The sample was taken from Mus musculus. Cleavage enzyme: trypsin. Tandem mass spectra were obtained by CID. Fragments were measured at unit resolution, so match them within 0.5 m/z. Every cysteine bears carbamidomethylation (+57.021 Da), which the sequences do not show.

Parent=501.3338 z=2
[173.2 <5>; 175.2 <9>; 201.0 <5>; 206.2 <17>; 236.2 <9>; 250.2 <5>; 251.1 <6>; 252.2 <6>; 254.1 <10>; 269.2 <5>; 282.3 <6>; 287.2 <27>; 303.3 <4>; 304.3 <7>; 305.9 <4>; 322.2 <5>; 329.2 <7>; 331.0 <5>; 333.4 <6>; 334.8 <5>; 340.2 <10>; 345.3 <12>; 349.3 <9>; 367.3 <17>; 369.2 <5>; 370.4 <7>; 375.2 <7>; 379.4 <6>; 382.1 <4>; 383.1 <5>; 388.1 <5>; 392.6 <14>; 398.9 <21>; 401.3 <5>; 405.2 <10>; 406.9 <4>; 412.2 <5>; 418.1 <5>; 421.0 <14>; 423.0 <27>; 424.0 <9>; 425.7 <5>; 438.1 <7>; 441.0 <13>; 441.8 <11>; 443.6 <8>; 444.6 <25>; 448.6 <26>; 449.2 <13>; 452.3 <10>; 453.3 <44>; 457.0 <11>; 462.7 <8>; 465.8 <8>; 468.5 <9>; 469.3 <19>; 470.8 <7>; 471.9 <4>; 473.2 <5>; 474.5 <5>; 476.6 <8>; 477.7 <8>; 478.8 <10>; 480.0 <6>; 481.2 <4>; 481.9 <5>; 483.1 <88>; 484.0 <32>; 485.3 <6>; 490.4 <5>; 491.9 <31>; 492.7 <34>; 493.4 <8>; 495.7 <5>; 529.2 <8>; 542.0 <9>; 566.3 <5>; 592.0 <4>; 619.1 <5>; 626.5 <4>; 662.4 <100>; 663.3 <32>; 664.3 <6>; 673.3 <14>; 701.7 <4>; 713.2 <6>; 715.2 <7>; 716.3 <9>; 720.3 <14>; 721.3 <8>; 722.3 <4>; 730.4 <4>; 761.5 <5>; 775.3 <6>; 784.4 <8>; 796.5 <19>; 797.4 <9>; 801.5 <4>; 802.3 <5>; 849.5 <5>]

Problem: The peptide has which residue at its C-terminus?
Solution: K, lysine.

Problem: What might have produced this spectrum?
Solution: AK[+6.0201]K[+6.0201]PAAAAGAK[+6.0201]
Confidence in the match: 0.98

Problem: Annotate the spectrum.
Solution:
206.2 b2
340.2 b3
398.9 y9²⁺
465.8 y10²⁺
490.4 b5-H2O
492.7 precursor-H2O²⁺
662.4 y8
663.3 y8 iso1
761.5 b9-NH3
796.5 y9
797.4 y9 iso1
849.5 b10

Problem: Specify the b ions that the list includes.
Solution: b2, b3 and b10.